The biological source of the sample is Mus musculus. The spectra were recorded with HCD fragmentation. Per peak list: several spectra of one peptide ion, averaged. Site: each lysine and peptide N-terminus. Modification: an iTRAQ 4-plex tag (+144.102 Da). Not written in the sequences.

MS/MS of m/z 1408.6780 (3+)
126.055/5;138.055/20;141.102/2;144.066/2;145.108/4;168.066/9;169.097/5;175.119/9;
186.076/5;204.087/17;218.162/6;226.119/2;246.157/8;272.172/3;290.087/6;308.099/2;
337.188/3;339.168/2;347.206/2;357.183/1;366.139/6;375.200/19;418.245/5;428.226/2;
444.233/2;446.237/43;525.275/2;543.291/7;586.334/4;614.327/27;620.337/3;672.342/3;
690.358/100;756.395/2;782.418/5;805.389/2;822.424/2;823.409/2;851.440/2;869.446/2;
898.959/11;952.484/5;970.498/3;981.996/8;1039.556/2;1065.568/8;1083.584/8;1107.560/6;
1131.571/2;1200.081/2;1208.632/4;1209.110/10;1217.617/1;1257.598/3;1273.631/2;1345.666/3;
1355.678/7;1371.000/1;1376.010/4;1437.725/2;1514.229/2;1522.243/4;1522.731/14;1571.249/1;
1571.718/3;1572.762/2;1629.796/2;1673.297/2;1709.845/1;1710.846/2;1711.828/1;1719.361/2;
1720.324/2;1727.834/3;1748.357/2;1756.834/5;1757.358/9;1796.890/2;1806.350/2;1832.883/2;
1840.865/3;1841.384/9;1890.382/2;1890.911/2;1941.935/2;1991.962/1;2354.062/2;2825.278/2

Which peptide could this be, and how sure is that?
TEAPAPASTIPQESWPGPTTPS[+79.9663]PTSRPPWAVDPAFAER
Confidence: 0.95

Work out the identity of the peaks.
internal AP-CO = 141.10 | tag ion = 145.11 | internal AP = 169.10 | y1+ = 175.12 | a1+ = 218.16 | internal PQ = 226.12 | b1+ = 246.16 | internal APAP = 337.19 | a2+ = 347.21 | y3-H2O+ = 357.18 | b2+ = 375.20 | a3+ = 418.25 | b3-H2O+ = 428.23 | b3+ = 446.24 | b4-H2O+ = 525.28 | b4+ = 543.29 | a5+ = 586.33 | b5+ = 614.33 | y6-H2O+ = 672.34 | y6+ = 690.36 | y13++ = 756.40 | b7+ = 782.42 | y7+ = 805.39 | b8-H2O+ = 851.44 | b8+ = 869.45 | y16++ = 898.96 | b9-H2O+ = 952.48 | b9+ = 970.50 | y18-H3PO4++ = 982.00 | b10-H2O+ = 1065.57 | b10+ = 1083.58 | y21-H3PO4++ = 1131.57 | y23++ = 1257.60 | y12+ = 1355.68 | precursor-H3PO4+++ = 1376.01 | b13+ = 1437.73 | y28-H3PO4++ = 1522.24 | y28-H3PO4++ iso1 = 1522.73 | b15+ = 1710.85 | b15+ iso1 = 1711.83 | y34++ = 1841.38

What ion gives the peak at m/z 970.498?
At m/z 970.498 the ion is b9+, which denotes the first 9 residues (TEAPAPAST), charge 1+.